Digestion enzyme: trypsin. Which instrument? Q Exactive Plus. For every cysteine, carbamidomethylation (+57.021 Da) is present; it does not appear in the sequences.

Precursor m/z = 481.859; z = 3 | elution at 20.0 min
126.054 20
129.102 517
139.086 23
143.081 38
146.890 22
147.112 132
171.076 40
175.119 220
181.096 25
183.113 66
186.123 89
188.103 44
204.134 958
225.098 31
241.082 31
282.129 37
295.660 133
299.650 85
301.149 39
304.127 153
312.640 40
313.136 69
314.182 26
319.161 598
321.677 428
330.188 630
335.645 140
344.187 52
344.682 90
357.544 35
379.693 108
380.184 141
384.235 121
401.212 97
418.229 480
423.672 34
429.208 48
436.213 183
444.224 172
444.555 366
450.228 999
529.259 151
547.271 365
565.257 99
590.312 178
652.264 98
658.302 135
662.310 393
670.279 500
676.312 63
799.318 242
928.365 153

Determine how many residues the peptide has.
Length: 14 residues.

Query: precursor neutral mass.
It is 1442.555 Da, since (m/z − 1.00728) × 3 gives that value.

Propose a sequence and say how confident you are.
KGAGDGS[Phospho]DEEVDGK
Confidence in the match: 0.99
Runners-up: none close

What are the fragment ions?
129.102: y1-H2O | 147.112: y1 | 186.123: b2 | 204.134: y2 | 301.149: y3-H2O | 314.182: b4 | 319.161: y3 | 335.645: b8-H3PO4(2+) | 401.212: a5 | 418.229: y4 | 429.208: b5 | 529.259: y5-H2O | 547.271: y5 | 658.302: y6-H2O | 670.279: b8-H3PO4 | 676.312: y6 | 799.318: b9-H3PO4 | 928.365: b10-H3PO4

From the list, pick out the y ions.
y1, y2, y3, y4, y5 and y6.

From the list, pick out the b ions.
b2, b4 and b5.

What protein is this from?
Myosin-9 (MYH9, P35579), residues 1937 to 1950.